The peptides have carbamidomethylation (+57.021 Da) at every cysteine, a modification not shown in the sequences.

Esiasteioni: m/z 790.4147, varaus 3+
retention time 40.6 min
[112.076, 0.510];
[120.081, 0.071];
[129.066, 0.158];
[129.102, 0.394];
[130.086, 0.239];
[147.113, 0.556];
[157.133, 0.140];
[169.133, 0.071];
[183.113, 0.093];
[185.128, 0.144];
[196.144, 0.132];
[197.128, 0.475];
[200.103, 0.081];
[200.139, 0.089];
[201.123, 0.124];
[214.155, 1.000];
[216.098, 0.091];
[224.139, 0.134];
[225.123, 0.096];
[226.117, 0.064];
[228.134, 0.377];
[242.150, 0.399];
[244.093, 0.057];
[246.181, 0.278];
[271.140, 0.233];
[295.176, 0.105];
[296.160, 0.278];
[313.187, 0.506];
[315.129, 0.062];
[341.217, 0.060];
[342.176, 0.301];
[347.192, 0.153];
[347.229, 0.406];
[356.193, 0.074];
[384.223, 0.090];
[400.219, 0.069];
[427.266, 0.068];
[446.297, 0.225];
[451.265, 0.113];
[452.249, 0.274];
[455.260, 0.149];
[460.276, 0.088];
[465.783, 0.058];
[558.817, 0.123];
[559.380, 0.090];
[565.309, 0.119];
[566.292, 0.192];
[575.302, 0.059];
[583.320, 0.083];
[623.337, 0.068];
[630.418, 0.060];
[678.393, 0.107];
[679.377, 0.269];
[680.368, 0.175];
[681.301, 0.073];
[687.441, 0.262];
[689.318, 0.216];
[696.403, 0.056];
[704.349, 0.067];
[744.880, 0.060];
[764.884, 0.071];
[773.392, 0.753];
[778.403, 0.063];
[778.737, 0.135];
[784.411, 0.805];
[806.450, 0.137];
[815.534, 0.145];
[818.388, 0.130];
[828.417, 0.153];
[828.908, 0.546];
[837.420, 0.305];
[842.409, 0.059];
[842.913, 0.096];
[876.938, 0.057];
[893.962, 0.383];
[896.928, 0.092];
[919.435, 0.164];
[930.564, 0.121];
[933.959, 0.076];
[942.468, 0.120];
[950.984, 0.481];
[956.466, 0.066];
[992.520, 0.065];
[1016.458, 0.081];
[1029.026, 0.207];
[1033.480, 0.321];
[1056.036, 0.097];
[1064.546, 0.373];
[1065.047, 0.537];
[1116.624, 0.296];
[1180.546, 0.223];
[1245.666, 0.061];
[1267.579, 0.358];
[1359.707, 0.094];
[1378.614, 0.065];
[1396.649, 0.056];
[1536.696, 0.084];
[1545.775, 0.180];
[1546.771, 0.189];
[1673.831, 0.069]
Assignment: QIAK[+27.9949]NLQGENEGEDKGAIVTVK - 0.90
Modified residues: formylation on K4
Elemental formula: C100H169N29O37
Theoretical neutral mass: 2368.2234 Da
Precursor error: -0.5 ppm
From protein: Glycinin G1 (GY1, P04776)
Taxon: Glycine max
Order taken from the database: Q1-I2, G12-E13
Peak identities: 147.113 y1+; 246.181 y2+; 347.229 y3+; 446.297 y4+; 559.380 y5+; 630.418 y6+; 687.441 y7+; 815.534 y8+; 930.564 y9+; 465.783 y9++; 1116.624 y11+; 558.817 y11++; 1245.666 y12+; 623.337 y12++; 1359.707 y13+; 744.880 y14++; 1545.775 y15+; 773.392 y15++; 1673.831 y16+; 837.420 y16++; 893.962 y17++; 950.984 y18++; 1029.026 y19++; 1064.546 y20++; 242.150 b2+; 313.187 b3+; 583.320 b5+; 696.403 b6+; 129.102 y1-H2O+; 130.086 y1-NH3+; 764.884 y15-NH3++; 828.417 y16-H2O++; 828.908 y16-NH3++; 942.468 y18-NH3++; 1056.036 y20-NH3++; 224.139 b2-H2O+; 225.123 b2-NH3+; 295.176 b3-H2O+; 296.160 b3-NH3+; 451.265 b4-H2O+; 452.249 b4-NH3+; 565.309 b5-H2O+; 566.292 b5-NH3+; 678.393 b6-H2O+; 679.377 b6-NH3+; 806.450 b7-H2O+; 992.520 b9-H2O+; 1536.696 b14-H2O+; 896.928 b17-H2O++; 214.155 a2+; 784.411 prec-H2O+++; 129.066 int(GA); 157.133 int(IA-CO); 183.113 int(VT-H2O); 185.128 int(IA); 200.139 int(AK[+27.9949]-CO); 201.123 int(VT); 216.098 int(EN-CO); 228.134 int(AK[+27.9949]); 244.093 int(EN); 271.140 int(K[+27.9949]N); 315.129 int(QGE); 341.217 int(IAK[+27.9949]); 342.176 int(AK[+27.9949]N); 356.193 int(NLQ); 384.223 int(K[+27.9949]NL); 455.260 int(IAK[+27.9949]N); 1065.047 y20++ M+1; 1546.771 y15+ M+1

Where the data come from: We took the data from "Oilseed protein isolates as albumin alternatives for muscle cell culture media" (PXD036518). Sample details: organism: Glycine max; material: soybean protein isolate; extract: alkaline extraction, acid precipitation, soluble at pH 7.2, ultrafiltration 3 kDa. enzyme=trypsin. Note that the data were acquired on Orbitrap Exploris 480 with HCD fragmentation.